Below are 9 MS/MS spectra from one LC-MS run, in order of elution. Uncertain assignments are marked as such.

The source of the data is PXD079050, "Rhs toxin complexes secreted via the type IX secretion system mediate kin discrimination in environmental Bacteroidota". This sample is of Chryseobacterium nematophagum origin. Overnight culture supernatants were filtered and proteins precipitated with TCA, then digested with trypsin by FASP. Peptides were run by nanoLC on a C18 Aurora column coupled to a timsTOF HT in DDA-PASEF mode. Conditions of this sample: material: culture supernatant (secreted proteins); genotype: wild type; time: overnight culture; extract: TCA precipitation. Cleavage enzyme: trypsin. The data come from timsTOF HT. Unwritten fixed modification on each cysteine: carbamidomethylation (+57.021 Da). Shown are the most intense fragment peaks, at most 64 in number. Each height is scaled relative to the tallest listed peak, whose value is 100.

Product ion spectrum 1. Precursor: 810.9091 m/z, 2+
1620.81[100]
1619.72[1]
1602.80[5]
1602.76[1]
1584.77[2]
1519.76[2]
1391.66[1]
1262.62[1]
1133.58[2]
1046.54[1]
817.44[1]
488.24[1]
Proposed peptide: TKEESTQNSLENIK
Reliability: 90%
Precursor mass error: +2.1 ppm; Backbone bonds with an ion: 6 of 13; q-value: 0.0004; From protein: T9SS C-terminal target domain-containing protein (D1632_10965, A0A3M7LF37); Species: Chryseobacterium nematophagum
Annotated peaks:
| m/z | ion |
|---|---|
| 1620.81 | precursor |
| 1133.58 | y10 |
| 1519.76 | y13 |
| 817.44 | y7 |
| 1391.66 | y12 |
| 488.24 | b4 |
| 1262.62 | y11 |
| 1046.54 | y9 |

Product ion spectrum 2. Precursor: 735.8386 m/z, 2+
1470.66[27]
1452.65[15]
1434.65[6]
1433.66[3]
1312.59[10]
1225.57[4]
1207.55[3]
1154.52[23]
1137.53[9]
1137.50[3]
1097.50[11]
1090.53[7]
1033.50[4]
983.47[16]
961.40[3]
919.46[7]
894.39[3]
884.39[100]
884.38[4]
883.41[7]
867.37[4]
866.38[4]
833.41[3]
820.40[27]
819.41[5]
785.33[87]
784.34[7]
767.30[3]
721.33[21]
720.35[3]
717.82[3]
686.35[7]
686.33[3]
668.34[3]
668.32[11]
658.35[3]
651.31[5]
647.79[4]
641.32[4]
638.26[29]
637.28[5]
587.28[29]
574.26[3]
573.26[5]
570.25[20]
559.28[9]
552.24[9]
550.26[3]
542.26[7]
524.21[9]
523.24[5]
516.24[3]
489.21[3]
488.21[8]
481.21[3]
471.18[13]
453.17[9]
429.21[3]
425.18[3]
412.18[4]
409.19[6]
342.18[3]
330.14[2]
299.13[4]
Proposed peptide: ASSAGNVVFNN(+0.98)SM(+15.99)R
Reliability: 80%
Also possible: ASSAGNVVFN(+0.98)NSM(+15.99)R (15%)
The site of the modification is ambiguous.
Annotated peaks (first sequence):
| m/z | ion |
|---|---|
| 884.39 | y7 |
| 785.33 | y6 |
| 587.28 | b7 |
| 638.26 | y5 |
| 1470.66 | precursor |
| 820.40 | y7-CH4SO |
| 1154.52 | y10 |
| 721.33 | y6-CH4SO |
| 570.25 | b7-NH3 |
| 983.47 | y8 |
| 471.18 | b6-NH3 |
| 1097.50 | y9 |
| 1312.59 | y12 |
| 559.28 | a7 |
| 524.21 | y4 |
| 488.21 | b6 |
| 686.35 | b8 |
| 1090.53 | y10-CH4SO |
| 919.46 | y8-CH4SO |
| 409.19 | y3 |
| 647.79 | y12-H2O 2+ |
| 1225.57 | y11 |
| 299.13 | b4-H2O |
| 867.37 | y7-NH3 |
| 866.38 | y7-H2O |
| 1033.50 | y9-CH4SO |
| 658.35 | a8 |
| 574.26 | y5-CH4SO |
| 668.34 | b8-H2O |
| 342.18 | internal AGNV |
| 1137.50 | y10-NH3 |
| 833.41 | b9 |
| 1207.55 | y11-H2O |
| 330.14 | internal SAGN |

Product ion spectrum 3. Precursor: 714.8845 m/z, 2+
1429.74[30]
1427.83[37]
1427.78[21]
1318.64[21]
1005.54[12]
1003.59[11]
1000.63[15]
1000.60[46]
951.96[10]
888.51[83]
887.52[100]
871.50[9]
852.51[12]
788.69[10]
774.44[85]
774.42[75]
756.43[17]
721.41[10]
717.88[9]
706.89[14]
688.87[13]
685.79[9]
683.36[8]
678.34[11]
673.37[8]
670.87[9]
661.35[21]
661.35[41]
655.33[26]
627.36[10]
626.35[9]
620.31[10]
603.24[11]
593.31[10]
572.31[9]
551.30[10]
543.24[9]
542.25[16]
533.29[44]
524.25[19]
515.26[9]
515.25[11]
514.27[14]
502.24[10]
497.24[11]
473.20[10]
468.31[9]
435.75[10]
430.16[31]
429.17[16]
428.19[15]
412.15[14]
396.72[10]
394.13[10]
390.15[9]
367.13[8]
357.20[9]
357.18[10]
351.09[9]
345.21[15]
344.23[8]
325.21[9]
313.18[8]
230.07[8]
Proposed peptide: AN(+0.98)NQIILQTSTPK
Reliability: 60%
Also possible: ANNQ(+0.98)IILQTSTPK (25%); ANN(+0.98)QIILQTSTPK (15%)
The site of the modification is ambiguous.
From protein: DUF4403 family protein (D1632_02545, A0A3M7LI18); Species: Chryseobacterium nematophagum
Annotated peaks (first sequence):
| m/z | ion |
|---|---|
| 887.52 | y8 |
| 774.44 | y7 |
| 1000.60 | y9 |
| 533.29 | y5 |
| 655.33 | b6 |
| 661.35 | y6 |
| 524.25 | b5-H2O |
| 756.43 | y7-H2O |
| 429.17 | b4 |
| 542.25 | b5 |
| 345.21 | y3 |
| 412.15 | b4-NH3 |
| 435.75 | y8-NH3 2+ |

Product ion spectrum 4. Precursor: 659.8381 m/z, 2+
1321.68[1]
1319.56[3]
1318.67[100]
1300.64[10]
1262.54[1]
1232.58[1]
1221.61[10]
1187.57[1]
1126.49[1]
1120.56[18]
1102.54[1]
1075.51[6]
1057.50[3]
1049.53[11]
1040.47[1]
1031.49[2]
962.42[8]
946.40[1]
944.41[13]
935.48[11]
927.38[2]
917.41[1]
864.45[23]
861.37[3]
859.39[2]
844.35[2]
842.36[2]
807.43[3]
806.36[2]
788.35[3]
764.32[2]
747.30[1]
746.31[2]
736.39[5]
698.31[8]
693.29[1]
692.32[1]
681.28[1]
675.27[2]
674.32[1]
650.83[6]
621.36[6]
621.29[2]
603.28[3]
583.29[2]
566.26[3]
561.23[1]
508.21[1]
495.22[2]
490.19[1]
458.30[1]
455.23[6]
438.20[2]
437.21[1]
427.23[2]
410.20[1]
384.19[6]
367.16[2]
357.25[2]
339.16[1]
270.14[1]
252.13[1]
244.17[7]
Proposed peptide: PTANAGADYTIPK
Reliability: 99%
Precursor mass error: +3.9 ppm; Backbone bonds with an ion: 11 of 12; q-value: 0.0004
Annotated peaks:
| m/z | ion |
|---|---|
| 1318.67 | precursor |
| 864.45 | y8 |
| 1120.56 | y11 |
| 944.41 | b10-H2O |
| 935.48 | y9 |
| 1049.53 | y10 |
| 1221.61 | y12 |
| 698.31 | b8 |
| 962.42 | b10 |
| 244.17 | y2 |
| 455.23 | b5 |
| 384.19 | b4 |
| 621.36 | y5 |
| 1075.51 | b11 |
| 650.83 | precursor-H2O 2+ |
| 736.39 | y6 |
| 861.37 | b9 |
| 1057.50 | b11-H2O |
| 807.43 | y7 |
| 566.26 | b7-NH3 |
| 427.23 | a5 |
| 357.25 | y3 |
| 495.22 | b6-NH3 |
| 438.20 | b5-NH3 |
| 367.16 | b4-NH3 |
| 583.29 | b7 |
| 844.35 | b9-NH3 |
| 458.30 | y4 |
| 437.21 | b5-H2O |
| 681.28 | b8-NH3 |
| 252.13 | b3-H2O |
| 270.14 | b3 |

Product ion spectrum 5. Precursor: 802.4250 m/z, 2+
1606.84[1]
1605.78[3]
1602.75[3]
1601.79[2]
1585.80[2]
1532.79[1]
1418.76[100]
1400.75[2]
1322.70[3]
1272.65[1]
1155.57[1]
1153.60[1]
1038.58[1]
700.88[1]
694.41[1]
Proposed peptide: ANPPADGSSIAYTLVK
Reliability: 90%
Precursor mass error: +6.3 ppm; Backbone bonds with an ion: 5 of 15; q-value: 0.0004
Annotated peaks:
| m/z | ion |
|---|---|
| 1418.76 | y14 |
| 1400.75 | y14-H2O |
| 1532.79 | y15 |
| 700.88 | y14-H2O 2+ |
| 694.41 | y6 |
| 1153.60 | y11 |
| 1038.58 | y10 |

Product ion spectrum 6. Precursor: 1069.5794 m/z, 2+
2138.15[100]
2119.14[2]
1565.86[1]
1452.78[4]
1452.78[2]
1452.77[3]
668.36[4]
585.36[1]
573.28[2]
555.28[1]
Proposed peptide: TGQ(+0.98)LATIPISDQGRNPIEVK
Reliability: 30%
Also possible: TGQ(+0.98)IATIPISDQGRNPIEVK (30%)
These differ only by I and L, which have the same mass.
Annotated peaks (first sequence):
| m/z | ion |
|---|---|
| 2138.15 | precursor |
| 668.36 | b7-H2O |
| 1452.78 | y13 |
| 573.28 | b6 |
| 1565.86 | y14 |
| 585.36 | y5 |
| 555.28 | b6-H2O |

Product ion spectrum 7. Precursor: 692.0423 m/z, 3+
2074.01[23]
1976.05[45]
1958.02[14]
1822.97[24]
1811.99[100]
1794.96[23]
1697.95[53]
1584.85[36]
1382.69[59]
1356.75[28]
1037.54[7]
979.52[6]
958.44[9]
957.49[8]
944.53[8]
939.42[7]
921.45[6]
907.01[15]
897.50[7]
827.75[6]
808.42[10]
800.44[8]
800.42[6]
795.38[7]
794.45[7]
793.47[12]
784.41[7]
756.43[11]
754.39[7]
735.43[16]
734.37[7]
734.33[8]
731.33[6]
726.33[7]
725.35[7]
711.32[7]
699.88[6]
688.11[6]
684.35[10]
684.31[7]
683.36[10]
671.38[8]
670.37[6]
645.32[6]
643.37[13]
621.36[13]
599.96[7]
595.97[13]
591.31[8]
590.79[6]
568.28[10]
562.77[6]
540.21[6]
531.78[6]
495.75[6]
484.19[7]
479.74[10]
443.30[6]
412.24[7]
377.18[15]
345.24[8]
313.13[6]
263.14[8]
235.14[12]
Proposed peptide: VYNLDIN(+0.98)GLKNALSN(+0.98)APKK
Reliability: 30%
Also possible: VYNLDIN(+0.98)GLKN(+0.98)ALSNAPKK (25%)
The site of the modification is ambiguous.
Annotated peaks (first sequence):
| m/z | ion |
|---|---|
| 1811.99 | y17 |
| 1697.95 | y16 |
| 1584.85 | y15 |
| 1356.75 | y13 |
| 1794.96 | y17-NH3 |
| 735.43 | y14 2+ |
| 377.18 | b3 |
| 1958.02 | y18-NH3 |
| 621.36 | y12 2+ |
| 235.14 | a2 |
| 263.14 | b2 |
| 784.41 | y15-NH3 2+ |
| 897.50 | y17-H2O 2+ |
| 443.30 | y4 |
| 979.52 | y18-NH3 2+ |
| 670.37 | y13-NH3 2+ |

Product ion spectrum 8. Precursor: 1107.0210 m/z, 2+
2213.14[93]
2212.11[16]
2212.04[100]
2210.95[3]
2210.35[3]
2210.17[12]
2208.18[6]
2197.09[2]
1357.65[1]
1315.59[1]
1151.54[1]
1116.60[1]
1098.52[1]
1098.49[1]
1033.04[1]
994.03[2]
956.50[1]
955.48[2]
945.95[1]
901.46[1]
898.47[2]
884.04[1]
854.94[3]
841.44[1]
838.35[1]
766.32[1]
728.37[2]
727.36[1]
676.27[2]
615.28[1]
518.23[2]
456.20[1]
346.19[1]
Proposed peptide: GYTSHEYFSEIGIIHMN(+0.98)GR as its M+1 isotope
Reliability: 45%
Annotated peaks:
| m/z | ion |
|---|---|
| 898.47 | y8 |
| 945.95 | y16 2+ |
| 841.44 | y7 |
| 1357.65 | y12-NH3 |

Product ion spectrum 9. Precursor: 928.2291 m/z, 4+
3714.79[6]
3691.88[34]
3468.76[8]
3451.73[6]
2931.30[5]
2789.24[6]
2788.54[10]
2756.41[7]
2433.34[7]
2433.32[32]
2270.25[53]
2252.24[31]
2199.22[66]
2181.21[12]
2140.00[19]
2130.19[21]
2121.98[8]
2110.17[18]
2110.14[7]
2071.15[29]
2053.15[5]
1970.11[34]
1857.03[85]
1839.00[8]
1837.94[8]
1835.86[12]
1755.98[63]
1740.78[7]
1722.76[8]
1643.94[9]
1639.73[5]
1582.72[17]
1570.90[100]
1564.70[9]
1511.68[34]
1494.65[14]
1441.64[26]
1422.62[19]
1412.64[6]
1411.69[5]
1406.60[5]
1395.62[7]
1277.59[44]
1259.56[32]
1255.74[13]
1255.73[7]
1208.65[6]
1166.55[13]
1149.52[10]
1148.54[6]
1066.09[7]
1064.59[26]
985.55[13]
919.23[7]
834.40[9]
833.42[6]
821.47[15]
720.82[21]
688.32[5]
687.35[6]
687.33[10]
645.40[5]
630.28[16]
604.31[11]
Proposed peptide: QLTFNTQ(+0.98)SNNQYAAGTLTNAPFAPIALTDKDKVR
Reliability: 30%
Also possible: QLTFNTQSN(+0.98)NQYAAGTLTNAPFAPIALTDKDKVR (25%); QLTFNTQSNN(+0.98)QYAAGTLTNAPFAPIALTDKDKVR (20%); QLTFNTQSNNQ(+0.98)YAAGTLTNAPFAPIALTDKDKVR (10%)
The site of the modification is ambiguous.
Annotated peaks (first sequence):
| m/z | ion |
|---|---|
| 1570.90 | y14 |
| 1857.03 | y17 |
| 2199.22 | y21 |
| 1755.98 | y16 |
| 2270.25 | y22 |
| 1277.59 | b11 |
| 1970.11 | y18 |
| 1511.68 | b13 |
| 2433.32 | y23 |
| 1259.56 | b11-H2O |
| 2252.24 | y22-H2O |
| 2071.15 | y19 |
| 1064.59 | y20 2+ |
| 2140.00 | b20 |
| 1422.62 | b12-H2O |
| 2110.17 | y20-H2O |
| 1582.72 | b14 |
| 821.47 | y15 2+ |
| 1494.65 | b13-NH3 |
| 1255.74 | y11 |
| 985.55 | y18 2+ |
| 1835.86 | b17-H2O |
| 2181.21 | y21-H2O |
| 604.31 | b5 |
| 1149.52 | b10 |
| 834.40 | b7 |
| 1564.70 | b14-H2O |
| 1839.00 | y17-H2O |
| 3468.76 | y32 |
| 2121.98 | b20-H2O |
| 1740.78 | b16 |
| 1208.65 | y23-NH3 2+ |
| 3451.73 | y32-NH3 |
| 687.35 | b6-H2O |
| 2053.15 | y19-H2O |
| 1639.73 | b15 |
| 645.40 | y5 |